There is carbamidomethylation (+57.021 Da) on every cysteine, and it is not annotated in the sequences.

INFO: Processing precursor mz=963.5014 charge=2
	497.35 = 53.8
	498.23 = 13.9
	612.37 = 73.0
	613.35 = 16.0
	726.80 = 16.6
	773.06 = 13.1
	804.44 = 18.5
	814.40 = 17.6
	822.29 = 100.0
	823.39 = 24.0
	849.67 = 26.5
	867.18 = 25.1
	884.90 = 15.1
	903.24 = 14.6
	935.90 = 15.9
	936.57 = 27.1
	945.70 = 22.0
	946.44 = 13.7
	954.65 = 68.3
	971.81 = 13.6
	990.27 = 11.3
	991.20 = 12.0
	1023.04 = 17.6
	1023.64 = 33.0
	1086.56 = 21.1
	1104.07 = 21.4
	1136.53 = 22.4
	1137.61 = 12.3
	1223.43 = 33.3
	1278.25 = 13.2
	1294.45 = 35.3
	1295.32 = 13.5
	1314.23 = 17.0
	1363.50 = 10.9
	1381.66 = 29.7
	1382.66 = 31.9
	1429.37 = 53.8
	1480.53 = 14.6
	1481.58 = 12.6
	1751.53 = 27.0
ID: NIAFVSASLSNPIN(deam)GQHR 95%
Molecular formula: C83H132N26O27; Share of listed intensity explained: 77%; Cleavages seen: 12 of 17; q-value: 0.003; From protein: Catabolite control protein A (C8U37_109115, A0A2T5IKK2); Position in protein: 182-199; Organism: Trichococcus patagoniensis; Observed mass: 1924.988 Da; Order not fixed by the main ion series: N1-I2, P12-N14, G15-H17
What each peak is: 497.35 [y4], 498.23 [y4+i], 612.37 [y11(2+) or y5], 773.06 [b8-17], 814.40 [y15(2+)], 822.29 [y7], 823.39 [y7+i], 849.67 [y16(2+)], 903.24 [b9], 936.57 [y8], 954.65 [p-18(2+)], 990.27 [b10], 1023.64 [y9], 1086.56 [b11-18], 1136.53 [y10], 1137.61 [y10+i], 1223.43 [y11], 1294.45 [y12], 1295.32 [y12+i], 1363.50 [y13-18], 1381.66 [y13], 1382.66 [y13+i], 1429.37 [b14], 1480.53 [y14], 1481.58 [y14+i], 1751.53 [b17]

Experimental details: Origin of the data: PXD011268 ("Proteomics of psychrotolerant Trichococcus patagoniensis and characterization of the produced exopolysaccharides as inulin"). Taxon: Trichococcus patagoniensis. Sample details: strain: DSM 18806T; material: cells; treatment: growth at 30 °C; extract: French press lysate, in-gel tryptic digest; fraction: gel slice c. Digest: trypsin. Instrument = LTQ Orbitrap; fragmentation = CID. MS2 resolution: low (0.5 m/z tolerance).